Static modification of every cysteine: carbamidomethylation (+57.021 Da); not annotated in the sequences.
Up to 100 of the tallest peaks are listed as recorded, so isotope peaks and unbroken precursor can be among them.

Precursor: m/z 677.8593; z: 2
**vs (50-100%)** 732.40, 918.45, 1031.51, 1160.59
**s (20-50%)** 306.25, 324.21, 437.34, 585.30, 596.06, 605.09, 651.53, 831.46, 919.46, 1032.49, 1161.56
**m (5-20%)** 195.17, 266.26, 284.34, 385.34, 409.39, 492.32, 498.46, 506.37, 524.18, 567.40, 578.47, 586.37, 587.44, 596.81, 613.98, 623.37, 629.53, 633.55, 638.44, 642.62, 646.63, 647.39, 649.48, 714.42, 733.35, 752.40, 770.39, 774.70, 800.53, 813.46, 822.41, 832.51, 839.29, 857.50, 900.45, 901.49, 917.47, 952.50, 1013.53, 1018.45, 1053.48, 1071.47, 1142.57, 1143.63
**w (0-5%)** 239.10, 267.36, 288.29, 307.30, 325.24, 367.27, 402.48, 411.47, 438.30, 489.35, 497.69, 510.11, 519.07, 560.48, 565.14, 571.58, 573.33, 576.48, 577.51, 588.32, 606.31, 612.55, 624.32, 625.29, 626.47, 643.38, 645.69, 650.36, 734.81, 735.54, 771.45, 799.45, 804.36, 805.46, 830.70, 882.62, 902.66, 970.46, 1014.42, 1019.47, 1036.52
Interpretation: GHEISVFSLTHK
Match probability: 99%
Other candidates: none
Mass error: -0.0 ppm; Cleavages seen: 11 of 11; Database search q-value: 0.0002
Matched peaks: 195.17 [b2+] | 266.26 [y2-H2O+] | 284.34 [y2+] | 306.25 [b3-H2O+] | 324.21 [b3+] | 385.34 [y3+] | 437.34 [b4+] | 438.30 [b4+ 13C] | 498.46 [y4+] | 506.37 [b5-H2O+] | 524.18 [b5+] | 567.40 [y5-H2O+] | 585.30 [y5+] | 586.37 [y5+ 13C] | 605.09 [b11++] | 623.37 [b6+] | 624.32 [b6+ 13C] | 649.48 [y11++] | 714.42 [y6-H2O+] | 732.40 [y6+] | 733.35 [y6+ 13C] | 752.40 [b7-H2O+] | 770.39 [b7+] | 771.45 [b7+ 13C] | 813.46 [y7-H2O+] | 831.46 [y7+] | 832.51 [y7+ 13C] | 857.50 [b8+] | 900.45 [y8-H2O+] | 918.45 [y8+] | 919.46 [y8+ 13C] | 952.50 [b9-H2O+] | 970.46 [b9+] | 1013.53 [y9-H2O+] | 1014.42 [y9-H2O+ 13C] | 1031.51 [y9+] | 1032.49 [y9+ 13C] | 1053.48 [b10-H2O+] | 1071.47 [b10+] | 1142.57 [y10-H2O+] | 1143.63 [y10-H2O+ 13C] | 1160.59 [y10+] | 1161.56 [y10+ 13C]

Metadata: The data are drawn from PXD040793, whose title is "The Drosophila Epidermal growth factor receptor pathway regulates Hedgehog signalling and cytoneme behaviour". Organism(s): Drosophila melanogaster. Conditions of this sample: material: whole larvae; genotype: act-Gal4, Gal80ts > UAS-Ihog-RFP; treatment: RFP-Trap pull-down of Ihog-RFP; time: 18 h transgene expression; extract: RFP-Trap immunoprecipitate. The proteins were cleaved with trypsin. Peptides were fragmented with CID and the spectra were recorded on LTQ Orbitrap Velos. Expect fragment mass errors of up to 0.5 m/z.